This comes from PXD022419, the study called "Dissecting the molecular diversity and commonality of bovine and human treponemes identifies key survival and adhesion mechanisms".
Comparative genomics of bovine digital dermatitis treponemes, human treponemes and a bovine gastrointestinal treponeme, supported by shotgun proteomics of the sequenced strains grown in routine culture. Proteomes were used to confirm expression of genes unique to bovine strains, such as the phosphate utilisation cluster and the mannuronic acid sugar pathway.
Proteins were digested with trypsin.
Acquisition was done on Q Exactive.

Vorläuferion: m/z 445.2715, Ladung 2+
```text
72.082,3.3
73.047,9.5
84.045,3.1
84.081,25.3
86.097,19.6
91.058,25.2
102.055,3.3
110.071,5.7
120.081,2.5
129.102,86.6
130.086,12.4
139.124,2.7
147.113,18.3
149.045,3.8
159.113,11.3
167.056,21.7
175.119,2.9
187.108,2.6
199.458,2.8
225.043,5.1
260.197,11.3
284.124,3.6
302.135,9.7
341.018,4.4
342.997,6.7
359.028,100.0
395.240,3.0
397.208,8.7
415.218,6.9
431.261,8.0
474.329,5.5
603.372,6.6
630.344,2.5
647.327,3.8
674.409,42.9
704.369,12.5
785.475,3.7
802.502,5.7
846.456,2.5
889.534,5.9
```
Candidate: SKAETLLK
How sure: 99%
Other contenders: none in contention
Explained intensity: 52%
Bond coverage: 6 of 7
Protein: 2-dehydro-3-deoxyphosphogluconate aldolase/4-hydroxy-2-oxoglutarate aldolase (eda, A0A0B7GWT3)
Order not shown by the fragments: T5-L6
Fragment annotation: 84.045 = E-H2O immonium, 84.081 = K-NH3 immonium, 86.097 = L/I immonium, 102.055 = E immonium, 129.102 = y1-H2O, 130.086 = y1-NH3, 147.113 = y1, 260.197 = y2, 284.124 = internal-AET-H2O, 302.135 = internal-AET, 415.218 = internal-AETL, 474.329 = y4, 603.372 = y5, 630.344 = b6, 674.409 = y6, 785.475 = y7-NH3, 802.502 = y7, 889.534 = precursor